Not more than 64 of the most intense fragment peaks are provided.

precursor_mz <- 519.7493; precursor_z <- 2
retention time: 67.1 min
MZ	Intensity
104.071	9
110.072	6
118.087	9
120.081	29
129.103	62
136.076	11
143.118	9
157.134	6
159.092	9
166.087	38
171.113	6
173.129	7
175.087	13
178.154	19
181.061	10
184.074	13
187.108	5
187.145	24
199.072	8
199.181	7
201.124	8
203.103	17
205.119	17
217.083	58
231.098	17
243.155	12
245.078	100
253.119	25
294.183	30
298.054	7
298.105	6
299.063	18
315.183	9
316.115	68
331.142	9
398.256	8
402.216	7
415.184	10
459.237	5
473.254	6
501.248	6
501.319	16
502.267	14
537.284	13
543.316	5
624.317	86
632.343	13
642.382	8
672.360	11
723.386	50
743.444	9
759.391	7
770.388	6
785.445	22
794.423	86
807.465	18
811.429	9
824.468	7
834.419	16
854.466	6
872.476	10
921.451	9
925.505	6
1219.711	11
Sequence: DEAVSGWKF
P(correct): 99%
Not ruled out: none
Modifications: none | Molecular formula: C48H67N11O15 | Calculated monoisotopic mass: 1037.4818 Da | Precursor neutral mass: 1037.484 Da | Residues the ladder does not order: D1-E2, G6-W7
Explained peaks: 120.081 -> immonium F, 143.118 -> internal-AV-CO, 159.092 -> immonium W, 166.087 -> y1, 171.113 -> internal-AV, 187.108 -> internal-VS, 217.083 -> a2, 245.078 -> b2, 294.183 -> y2, 298.105 -> b3-H2O, 315.183 -> internal-WK, 316.115 -> b3, 331.142 -> internal-SGW, 415.184 -> b4, 459.237 -> internal-SGWK, 537.284 -> y4, 624.317 -> y5, 723.386 -> y6, 794.423 -> y7

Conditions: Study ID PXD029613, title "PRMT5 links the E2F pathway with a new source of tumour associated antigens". The sample comes from Homo sapiens. The sample: strain: HCT116; material: colon cancer cells. Protease: none. Data were collected on Orbitrap Fusion Lumos.